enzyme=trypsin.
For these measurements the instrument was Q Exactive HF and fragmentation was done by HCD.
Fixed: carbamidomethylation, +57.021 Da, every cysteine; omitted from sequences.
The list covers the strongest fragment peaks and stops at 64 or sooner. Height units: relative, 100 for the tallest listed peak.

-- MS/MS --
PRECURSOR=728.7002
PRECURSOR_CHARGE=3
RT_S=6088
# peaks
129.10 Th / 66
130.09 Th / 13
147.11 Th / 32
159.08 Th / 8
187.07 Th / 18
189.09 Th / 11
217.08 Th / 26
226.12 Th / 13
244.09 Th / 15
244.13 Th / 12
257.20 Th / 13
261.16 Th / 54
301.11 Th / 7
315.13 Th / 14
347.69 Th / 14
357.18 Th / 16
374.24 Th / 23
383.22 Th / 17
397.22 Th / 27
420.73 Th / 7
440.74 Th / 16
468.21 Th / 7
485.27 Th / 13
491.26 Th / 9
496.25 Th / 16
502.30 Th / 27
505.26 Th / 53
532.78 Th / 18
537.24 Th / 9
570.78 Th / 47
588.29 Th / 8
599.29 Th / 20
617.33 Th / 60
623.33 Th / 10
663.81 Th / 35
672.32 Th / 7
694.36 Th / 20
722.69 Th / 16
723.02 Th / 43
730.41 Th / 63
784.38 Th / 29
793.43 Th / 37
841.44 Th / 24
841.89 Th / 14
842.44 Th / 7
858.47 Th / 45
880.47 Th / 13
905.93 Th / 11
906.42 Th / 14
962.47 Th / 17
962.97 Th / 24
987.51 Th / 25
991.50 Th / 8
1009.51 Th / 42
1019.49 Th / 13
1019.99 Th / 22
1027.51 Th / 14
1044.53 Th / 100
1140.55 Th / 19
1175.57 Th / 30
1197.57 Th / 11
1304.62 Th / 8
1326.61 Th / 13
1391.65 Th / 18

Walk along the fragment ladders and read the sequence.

The precursor has m/z 728.7002 and charge 3+, which gives a neutral mass of 2183.079 Da.

y series, reading in from the C-terminus, initial value water plus a proton (19.018):
y1 147.11: +128.09 = K
y2 261.16: +114.05 = N
y3 374.24: +113.08 = L/I
y4 502.30: +128.06 = Q
y5 617.33: +115.03 = D
y6 730.41: +113.08 = L/I
y7 858.47: +128.06 = Q
y8 987.51: +129.04 = E
y9 1044.53: +57.02 = G
y10 1175.57: +131.04 = M
y11 1304.62: +129.05 = E
y12 1391.65: +87.03 = S
From the final y ion to the full peptide (MH+): 792.44 = residues left unassigned

b ions in order from the N-terminus, measured from a proton (1.007):
b2 257.20: +256.19 = a mass that would fit K + K
b 623.33: +366.13 = residues left unassigned
b 694.36: +71.03 = A
b 793.43: +99.07 = V
b 880.47: +87.04 = S
b 1009.51: +129.04 = E
b 1140.55: +131.04 = M
b 1197.57: +57.02 = G
b 1326.61: +129.04 = E

Partial sequence: {256.19}{366.13}AVSEMGEQLDQLNK. L = Leu or Ile.

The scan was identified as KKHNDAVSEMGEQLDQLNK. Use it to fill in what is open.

KK weighs 256.190, for the gap of 256.19.
HND weighs 366.129, for the gap of 366.13.
Total: 2183.064 Da calculated, 2183.079 Da from the precursor.

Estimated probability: 99%
Marked peaks: {"1044.53": "y9", "129.10": "b2^2", "730.41": "y6", "617.33": "y5", "261.16": "y2", "505.26": "b9^2", "570.78": "b10^2", "858.47": "y7", "723.02": "precursor-NH3^3", "1009.51": "b9", "793.43": "b7", "663.81": "b12^2", "147.11": "y1", "1175.57": "y10", "784.38": "b14^2", "397.22": "b7^2", "502.30": "y4", "217.08": "int. SE", "987.51": "y8", "841.44": "y7-NH3", "962.97": "b17^2 iso1", "374.24": "y3", "1019.99": "y18-NH3^2", "599.29": "b11^2", "694.36": "b6", "1140.55": "b10", "1391.65": "y12", "187.07": "int. DA", "962.47": "b17^2", "722.69": "precursor-H2O^3", "357.18": "int. QLD", "496.25": "b9-H2O^2", "440.74": "b8^2", "244.09": "int. DQ", "1027.51": "y9-NH3", "347.69": "b6^2", "906.42": "b16^2 iso1", "315.13": "int. GEQ", "841.89": "b15^2", "257.20": "b2", "130.09": "y1-NH3", "485.27": "y4-NH3", "1326.61": "b12", "880.47": "b8", "1019.49": "b18^2", "244.13": "y2-NH3", "189.09": "int. SE-CO", "1197.57": "b11", "905.93": "b16^2", "623.33": "b5", "588.29": "y10^2", "1304.62": "y11", "159.08": "int. DA-CO", "991.50": "b9-H2O", "420.73": "y7-H2O^2", "301.11": "int. NDA"}